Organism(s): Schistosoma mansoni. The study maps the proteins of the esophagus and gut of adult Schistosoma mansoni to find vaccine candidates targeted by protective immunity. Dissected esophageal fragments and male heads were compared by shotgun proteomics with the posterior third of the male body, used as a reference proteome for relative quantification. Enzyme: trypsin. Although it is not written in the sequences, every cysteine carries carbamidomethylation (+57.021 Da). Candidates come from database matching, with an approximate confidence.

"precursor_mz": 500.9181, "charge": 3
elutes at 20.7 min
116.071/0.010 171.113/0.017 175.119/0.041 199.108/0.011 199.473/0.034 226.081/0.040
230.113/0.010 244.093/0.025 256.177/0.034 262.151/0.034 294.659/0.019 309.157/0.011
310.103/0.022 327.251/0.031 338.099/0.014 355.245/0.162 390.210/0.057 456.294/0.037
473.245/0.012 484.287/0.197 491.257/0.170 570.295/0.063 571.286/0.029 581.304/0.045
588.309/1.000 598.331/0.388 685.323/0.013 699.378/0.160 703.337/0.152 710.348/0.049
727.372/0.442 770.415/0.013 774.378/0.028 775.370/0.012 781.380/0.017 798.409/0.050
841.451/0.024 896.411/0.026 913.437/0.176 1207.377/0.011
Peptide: RVVENEADPTQSR
Reliability: 0.99
Other candidates: none
Formula: C60H101N21O24
Precursor mass error: -0.2 ppm
Bonds covered: 11 of 12
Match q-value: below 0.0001
Protein's organism: Schistosoma mansoni
Fragment assignments:
116.071/0.010(unknown) 171.113/0.017(int PT-28) 175.119/0.041(y1) 199.108/0.011(int PT) 199.473/0.034(unknown) 226.081/0.040(int EN-18)
230.113/0.010(int TQ) 244.093/0.025(int EN) 256.177/0.034(b2) 262.151/0.034(y2) 294.659/0.019(y5^2+) 309.157/0.011(unknown)
310.103/0.022(unknown) 327.251/0.031(a3) 338.099/0.014(unknown) 355.245/0.162(b3) 390.210/0.057(y3) 456.294/0.037(a4)
473.245/0.012(y4-18) 484.287/0.197(b4) 491.257/0.170(y4) 570.295/0.063(y5-18) 571.286/0.029(y5-17) 581.304/0.045(b5-17)
588.309/1.000(y5) 598.331/0.388(b5) 685.323/0.013(y6-18) 699.378/0.160(a6) 703.337/0.152(y6) 710.348/0.049(b6-17)
727.372/0.442(b6) 770.415/0.013(a7) 774.378/0.028(y7) 775.370/0.012(unknown) 781.380/0.017(b7-17) 798.409/0.050(b7)
841.451/0.024(unknown) 896.411/0.026(b8-17) 913.437/0.176(b8) 1207.377/0.011(unknown)